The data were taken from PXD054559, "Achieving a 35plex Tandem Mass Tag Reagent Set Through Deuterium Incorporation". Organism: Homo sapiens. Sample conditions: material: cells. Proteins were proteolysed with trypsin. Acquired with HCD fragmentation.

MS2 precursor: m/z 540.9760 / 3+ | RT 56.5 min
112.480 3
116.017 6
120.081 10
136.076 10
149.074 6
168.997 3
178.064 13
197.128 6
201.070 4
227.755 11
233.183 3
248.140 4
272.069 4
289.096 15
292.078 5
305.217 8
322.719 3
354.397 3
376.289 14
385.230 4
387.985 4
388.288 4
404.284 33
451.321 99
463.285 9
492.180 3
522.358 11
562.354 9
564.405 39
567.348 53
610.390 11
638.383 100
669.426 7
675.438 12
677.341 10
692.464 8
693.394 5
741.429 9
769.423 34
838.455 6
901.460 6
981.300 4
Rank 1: [TMTpro]-VYAMC[Carbamidomethyl]QIK[TMTpro]
Estimated probability: 0.99
Runners-up: none
Modifications: a TMTpro tag on the N-terminus, carbamidomethylation on C5 and a TMTpro tag on K8
Formula: C60[13C]14H123N13[15N]4O18S2
Calculated monoisotopic mass: 1619.9025 Da
Share of listed intensity explained: 74%
Backbone bonds with an ion: 7 of 7
Protein's organism: Homo sapiens
Residues whose order the peaks leave open: none
Labelled peaks:
| m/z | ion |
|---|---|
| 136.076 | Imm-Y |
| 289.096 | int. C[Carbamidomethyl]Q |
| 292.078 | int. MC[Carbamidomethyl] |
| 305.217 | intact tag |
| 376.289 | a1+ |
| 404.284 | b1+ |
| 451.321 | y1+ |
| 564.405 | y2+ |
| 567.348 | b2+ |
| 610.390 | a3+ |
| 638.383 | b3+ |
| 675.438 | y3-NH3+ |
| 692.464 | y3+ |
| 741.429 | a4+ |
| 769.423 | b4+ |